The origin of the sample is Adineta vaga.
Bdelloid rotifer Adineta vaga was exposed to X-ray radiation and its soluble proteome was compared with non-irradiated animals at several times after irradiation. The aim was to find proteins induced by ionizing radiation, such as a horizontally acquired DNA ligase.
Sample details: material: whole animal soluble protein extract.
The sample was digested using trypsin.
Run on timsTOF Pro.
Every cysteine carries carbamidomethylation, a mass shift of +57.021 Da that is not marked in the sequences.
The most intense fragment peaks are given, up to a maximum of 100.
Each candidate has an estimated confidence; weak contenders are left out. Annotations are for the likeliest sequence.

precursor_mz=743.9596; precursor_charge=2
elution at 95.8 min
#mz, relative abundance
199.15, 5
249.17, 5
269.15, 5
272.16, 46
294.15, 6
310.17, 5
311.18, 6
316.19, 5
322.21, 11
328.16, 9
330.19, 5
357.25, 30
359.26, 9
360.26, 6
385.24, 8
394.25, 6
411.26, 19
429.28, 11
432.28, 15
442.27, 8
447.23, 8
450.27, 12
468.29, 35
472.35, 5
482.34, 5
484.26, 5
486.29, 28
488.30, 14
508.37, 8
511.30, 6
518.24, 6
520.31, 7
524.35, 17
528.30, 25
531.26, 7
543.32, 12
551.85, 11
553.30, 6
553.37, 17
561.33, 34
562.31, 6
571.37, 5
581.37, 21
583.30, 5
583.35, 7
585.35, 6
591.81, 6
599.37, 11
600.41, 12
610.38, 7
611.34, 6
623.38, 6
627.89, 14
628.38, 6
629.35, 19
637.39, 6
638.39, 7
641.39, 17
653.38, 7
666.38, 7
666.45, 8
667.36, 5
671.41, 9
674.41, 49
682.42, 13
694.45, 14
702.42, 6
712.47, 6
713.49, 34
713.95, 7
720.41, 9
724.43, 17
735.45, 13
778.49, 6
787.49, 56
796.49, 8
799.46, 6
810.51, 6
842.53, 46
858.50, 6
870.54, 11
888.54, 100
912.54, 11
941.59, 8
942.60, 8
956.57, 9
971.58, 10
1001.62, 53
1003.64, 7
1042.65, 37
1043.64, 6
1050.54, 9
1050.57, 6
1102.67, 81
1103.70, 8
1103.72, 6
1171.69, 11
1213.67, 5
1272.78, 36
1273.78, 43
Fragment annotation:
ion	m/z
y4	432.28
y5	561.33
y6	674.41
y7	787.49
y7 2+	394.25
y8	888.54
y9	1001.62
y10	1102.67
y10 2+	551.85
y12	1272.78
b3	272.16
b4	385.24
b5	486.29
b6	599.37
y5-H2O	543.32
y8-H2O	870.54
y12-H2O 2+	627.89
y12-NH3 2+	628.38
b5-H2O	468.29
b6-H2O	581.37
b7-H2O	682.42
a4	357.25
parent-NH3 2+	735.45
internal-TLT	316.19
y12 iso1	1273.78
Putative IDs: {"TIGLTLTLLEALTK": "almost certain"}
Molecular formula: C68H123N15O21
Mass error: +1.9 ppm
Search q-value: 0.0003
Measured neutral mass: 1485.905 Da
Residues whose order the peaks leave open: T1-I2, A11-K14